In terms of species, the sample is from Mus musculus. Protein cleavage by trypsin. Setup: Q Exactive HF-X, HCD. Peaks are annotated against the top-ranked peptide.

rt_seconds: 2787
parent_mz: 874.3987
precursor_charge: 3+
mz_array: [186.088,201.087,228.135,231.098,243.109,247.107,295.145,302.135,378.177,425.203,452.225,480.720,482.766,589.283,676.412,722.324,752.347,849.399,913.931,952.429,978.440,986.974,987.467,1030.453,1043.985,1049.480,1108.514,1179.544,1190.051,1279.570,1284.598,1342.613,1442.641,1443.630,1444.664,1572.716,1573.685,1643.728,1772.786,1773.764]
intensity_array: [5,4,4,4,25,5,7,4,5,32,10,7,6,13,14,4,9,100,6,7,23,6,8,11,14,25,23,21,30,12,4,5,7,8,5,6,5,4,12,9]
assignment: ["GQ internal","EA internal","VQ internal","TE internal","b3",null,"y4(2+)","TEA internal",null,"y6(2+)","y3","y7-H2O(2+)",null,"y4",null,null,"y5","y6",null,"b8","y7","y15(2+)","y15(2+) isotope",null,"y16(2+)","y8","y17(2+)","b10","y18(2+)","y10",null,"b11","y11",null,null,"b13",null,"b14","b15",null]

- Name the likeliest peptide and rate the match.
  GGQYENFRVQYTEAEPYHNYR 0.99

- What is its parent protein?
  Zinc finger CCCH domain-containing protein 18 (Zc3h18, Q0P678), residues 378 to 398.

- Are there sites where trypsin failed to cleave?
  1; cleavage was missed after R8.

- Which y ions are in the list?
  y3, y4, y5, y6, y7, y8, y10, y11, y15, y16, y17 and y18.